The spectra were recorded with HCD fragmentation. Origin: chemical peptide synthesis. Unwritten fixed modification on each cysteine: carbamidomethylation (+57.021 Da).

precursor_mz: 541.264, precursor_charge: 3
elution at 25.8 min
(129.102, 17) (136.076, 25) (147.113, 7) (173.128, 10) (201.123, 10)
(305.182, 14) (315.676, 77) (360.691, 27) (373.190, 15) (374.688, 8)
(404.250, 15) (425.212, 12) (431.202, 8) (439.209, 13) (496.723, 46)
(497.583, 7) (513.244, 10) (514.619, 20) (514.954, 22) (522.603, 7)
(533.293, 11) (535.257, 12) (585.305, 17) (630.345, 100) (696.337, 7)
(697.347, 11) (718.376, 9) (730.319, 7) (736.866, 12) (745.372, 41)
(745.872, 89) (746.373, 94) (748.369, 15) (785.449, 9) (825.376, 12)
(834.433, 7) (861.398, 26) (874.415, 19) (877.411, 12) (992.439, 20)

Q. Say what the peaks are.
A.
147.11: y1 +K
305.18: y3 +TG
404.25: y4 +V
533.29: y5 +E
630.35: y6 +P
315.68: y6²⁺
745.37: y7 +D
373.19: y7²⁺
874.42: y8 +E
697.35: y12²⁺
745.87: y13²⁺ +P
497.58: y13³⁺
585.31: b5
748.37: b6 +Y
374.69: b6²⁺
877.41: b7 +E
439.21: b7²⁺
992.44: b8 +D
496.72: b8²⁺
129.10: y1-H2O
736.87: y13-H2O²⁺
535.26: precursor-H2O³⁺
173.13: internal-VT-CO
201.12: internal-VT
746.37: internal-PKEVYE
136.08: immonium Y

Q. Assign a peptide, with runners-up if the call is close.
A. MPKEVYEDPEVTGK
Match confidence: 99%